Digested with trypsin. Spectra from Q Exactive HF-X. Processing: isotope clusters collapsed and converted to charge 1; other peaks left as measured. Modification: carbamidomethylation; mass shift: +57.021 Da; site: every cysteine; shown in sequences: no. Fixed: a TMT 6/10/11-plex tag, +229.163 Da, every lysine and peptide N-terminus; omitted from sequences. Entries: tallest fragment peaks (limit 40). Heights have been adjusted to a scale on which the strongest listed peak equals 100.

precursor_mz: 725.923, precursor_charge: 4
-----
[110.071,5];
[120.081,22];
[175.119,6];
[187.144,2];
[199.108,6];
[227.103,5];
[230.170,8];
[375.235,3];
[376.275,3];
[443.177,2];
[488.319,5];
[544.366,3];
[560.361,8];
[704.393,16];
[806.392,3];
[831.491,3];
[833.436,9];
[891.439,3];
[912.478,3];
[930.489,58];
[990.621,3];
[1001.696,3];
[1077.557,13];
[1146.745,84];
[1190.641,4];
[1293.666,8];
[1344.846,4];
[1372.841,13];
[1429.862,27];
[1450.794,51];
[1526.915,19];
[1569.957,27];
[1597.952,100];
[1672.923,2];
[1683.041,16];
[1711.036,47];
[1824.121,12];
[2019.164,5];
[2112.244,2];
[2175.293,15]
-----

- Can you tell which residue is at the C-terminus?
  Arginine, symbol R.

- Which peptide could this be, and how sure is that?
  KKSDPEGPALLFPESELSIR (99%)

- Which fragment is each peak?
  immonium F at 120.081; y1 at 175.119; internal PE-CO at 199.108; internal PE at 227.103; cleaved tag at 230.170; y3 at 375.235; internal PESE at 443.177; y4 at 488.319; y6 at 704.393; y7 at 833.436; y8-H2O at 912.478; y8 at 930.489; y9 at 1077.557; b4 at 1146.745; y10 at 1190.641; a6 at 1344.846; b6 at 1372.841; b7 at 1429.862; b8 at 1526.915; a9 at 1569.957; b9 at 1597.952; a10 at 1683.041; b10 at 1711.036; b11 at 1824.121

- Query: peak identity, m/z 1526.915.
  The peak at m/z 1526.915 is b8: the first 8 residues (KKSDPEGP), charge 1+.

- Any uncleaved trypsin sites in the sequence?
  Missed after K1 and K2; count 2.